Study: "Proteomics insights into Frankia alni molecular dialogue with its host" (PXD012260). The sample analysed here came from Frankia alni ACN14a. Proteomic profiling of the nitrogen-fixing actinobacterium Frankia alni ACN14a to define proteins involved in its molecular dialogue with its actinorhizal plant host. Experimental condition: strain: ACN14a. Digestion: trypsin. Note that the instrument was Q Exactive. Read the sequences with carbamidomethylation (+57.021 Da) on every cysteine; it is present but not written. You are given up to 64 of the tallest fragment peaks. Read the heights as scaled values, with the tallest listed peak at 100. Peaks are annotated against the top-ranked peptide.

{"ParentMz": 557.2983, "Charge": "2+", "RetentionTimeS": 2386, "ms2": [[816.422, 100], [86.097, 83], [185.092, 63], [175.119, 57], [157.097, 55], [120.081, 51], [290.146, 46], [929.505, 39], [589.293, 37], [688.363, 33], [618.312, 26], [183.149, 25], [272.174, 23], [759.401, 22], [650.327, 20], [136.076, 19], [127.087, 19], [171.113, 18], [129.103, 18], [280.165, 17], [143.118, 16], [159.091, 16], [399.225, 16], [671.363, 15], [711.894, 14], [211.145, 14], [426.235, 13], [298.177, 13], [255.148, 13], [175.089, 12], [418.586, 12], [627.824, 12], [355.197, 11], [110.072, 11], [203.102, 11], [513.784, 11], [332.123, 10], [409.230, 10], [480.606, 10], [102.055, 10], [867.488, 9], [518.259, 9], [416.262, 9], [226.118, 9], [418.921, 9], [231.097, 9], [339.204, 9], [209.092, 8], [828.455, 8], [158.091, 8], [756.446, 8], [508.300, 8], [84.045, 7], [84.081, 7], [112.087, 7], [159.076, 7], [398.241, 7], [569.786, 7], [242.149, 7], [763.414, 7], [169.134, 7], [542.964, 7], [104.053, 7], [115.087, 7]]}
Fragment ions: 175.119 y1 +R | 290.146 y2 +D | 518.259 y4 +LD | 589.293 y5 +A | 688.363 y6 +V | 759.401 y7 +A | 816.422 y8 +G | 929.505 y9 +L | 513.784 y10^2 +P | 185.092 b2 +SP | 298.177 b3 +L | 355.197 b4 +G | 426.235 b5 +A | 158.091 y1-17 | 280.165 b3-18 | 157.097 a2 | 398.241 a5 | 143.118 int. LG-28 | 171.113 int. LG | 183.149 int. PL-28 | 211.145 int. PL | 242.149 int. LGA | 339.204 int. PLGA | 399.225 int. VALD | 86.097 immonium L/I | 112.087 immonium R-17
Match: SPLGAVALDDR
Assignment confidence: near certain
Other contenders: -
Modified residues: none
Calculated monoisotopic mass: 1112.5826 Da
Explained intensity: 61%
Backbone bonds with an ion: 9 of 10
From protein: Sugar transport protein (ABC superfamily, atp_bind) (N-terminal) putative phenotypic repressor of mal operon (C-terminal) (FRAAL3762, Q0RJA7)
Species: Frankia alni